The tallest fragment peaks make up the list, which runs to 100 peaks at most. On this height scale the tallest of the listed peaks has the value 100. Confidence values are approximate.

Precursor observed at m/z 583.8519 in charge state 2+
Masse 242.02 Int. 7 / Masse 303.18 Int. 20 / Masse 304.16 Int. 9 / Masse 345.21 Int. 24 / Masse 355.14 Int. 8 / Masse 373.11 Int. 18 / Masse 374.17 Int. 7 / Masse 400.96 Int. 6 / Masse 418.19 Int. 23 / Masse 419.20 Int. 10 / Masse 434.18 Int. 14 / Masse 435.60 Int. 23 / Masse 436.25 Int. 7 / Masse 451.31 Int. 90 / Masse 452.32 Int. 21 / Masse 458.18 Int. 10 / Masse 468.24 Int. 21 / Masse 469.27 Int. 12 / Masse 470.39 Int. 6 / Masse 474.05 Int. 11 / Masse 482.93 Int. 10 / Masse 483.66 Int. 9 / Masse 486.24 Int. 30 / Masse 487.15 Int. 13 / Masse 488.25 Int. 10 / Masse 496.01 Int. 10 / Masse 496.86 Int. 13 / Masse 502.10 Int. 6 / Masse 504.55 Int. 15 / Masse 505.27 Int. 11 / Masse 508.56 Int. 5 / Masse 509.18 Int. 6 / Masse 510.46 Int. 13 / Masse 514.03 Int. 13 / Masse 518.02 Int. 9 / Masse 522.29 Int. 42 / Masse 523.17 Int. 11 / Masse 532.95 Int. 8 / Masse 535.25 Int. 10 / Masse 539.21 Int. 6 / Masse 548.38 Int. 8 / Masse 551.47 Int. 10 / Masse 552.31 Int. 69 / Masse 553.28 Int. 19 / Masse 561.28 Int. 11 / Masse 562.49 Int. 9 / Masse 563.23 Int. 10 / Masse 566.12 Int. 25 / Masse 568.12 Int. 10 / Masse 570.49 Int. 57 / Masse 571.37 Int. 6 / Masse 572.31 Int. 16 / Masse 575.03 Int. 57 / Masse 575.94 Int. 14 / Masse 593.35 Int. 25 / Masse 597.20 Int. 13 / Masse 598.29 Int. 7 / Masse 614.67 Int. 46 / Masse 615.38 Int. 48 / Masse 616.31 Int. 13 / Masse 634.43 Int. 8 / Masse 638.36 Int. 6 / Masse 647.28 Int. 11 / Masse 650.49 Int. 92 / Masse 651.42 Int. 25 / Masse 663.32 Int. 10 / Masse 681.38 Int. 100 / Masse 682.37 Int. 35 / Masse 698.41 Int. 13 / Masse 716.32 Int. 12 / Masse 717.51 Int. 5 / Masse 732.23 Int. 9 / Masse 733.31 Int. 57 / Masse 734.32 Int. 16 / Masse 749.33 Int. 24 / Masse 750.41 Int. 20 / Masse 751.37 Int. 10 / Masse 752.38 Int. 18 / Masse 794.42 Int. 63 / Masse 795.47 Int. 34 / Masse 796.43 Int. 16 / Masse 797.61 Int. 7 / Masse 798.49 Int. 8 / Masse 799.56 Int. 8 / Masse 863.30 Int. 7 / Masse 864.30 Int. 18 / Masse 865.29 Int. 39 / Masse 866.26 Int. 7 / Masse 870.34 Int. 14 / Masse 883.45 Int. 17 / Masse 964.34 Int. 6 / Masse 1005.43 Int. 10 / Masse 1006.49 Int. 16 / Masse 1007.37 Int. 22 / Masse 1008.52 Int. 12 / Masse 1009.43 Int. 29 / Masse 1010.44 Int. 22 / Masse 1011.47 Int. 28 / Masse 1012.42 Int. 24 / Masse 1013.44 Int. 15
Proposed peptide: TTGIIETK(tmtpro) - 0.99
Mods: a TMTpro tag on K8
Elemental formula: C45[13C]7H92N10[15N]2O17
Calculated mass: 1165.6879 Da
Precursor error: +1.2 ppm
Share of listed intensity explained: 35%
Bond coverage: 5 of 7
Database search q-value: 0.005
Protein: Guanine nucleotide-binding protein G(t) subunit alpha-2 (GNAT2, P19087)
Protein positions: 181-188
Fragment ions:
681.38: y3
451.31: y1
552.31: y2
794.42: y4
575.03: precursor-H2O 2+
615.38: b6
682.37: y3 isotope
795.47: y4 isotope
486.24: b5
452.32: y1 isotope
468.24: b5-H2O
553.28: y2 isotope
373.11: b4
487.15: b5 isotope
616.31: b6 isotope
716.32: b7
663.32: y3-H2O
482.93: y6 2+
355.14: b4-H2O
242.02: b3-H2O
717.51: b7 isotope

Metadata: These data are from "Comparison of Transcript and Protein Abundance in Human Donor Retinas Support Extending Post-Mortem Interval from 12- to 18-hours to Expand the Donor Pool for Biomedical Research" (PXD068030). The sample was prepared from Homo sapiens. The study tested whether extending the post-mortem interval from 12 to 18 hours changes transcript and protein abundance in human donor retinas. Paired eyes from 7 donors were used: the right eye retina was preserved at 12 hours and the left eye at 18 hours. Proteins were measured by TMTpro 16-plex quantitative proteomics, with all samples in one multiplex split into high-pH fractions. The proteins had been digested by trypsin. Instrument and fragmentation method: Orbitrap Eclipse, CID. MS2 resolution: low (0.5 m/z tolerance).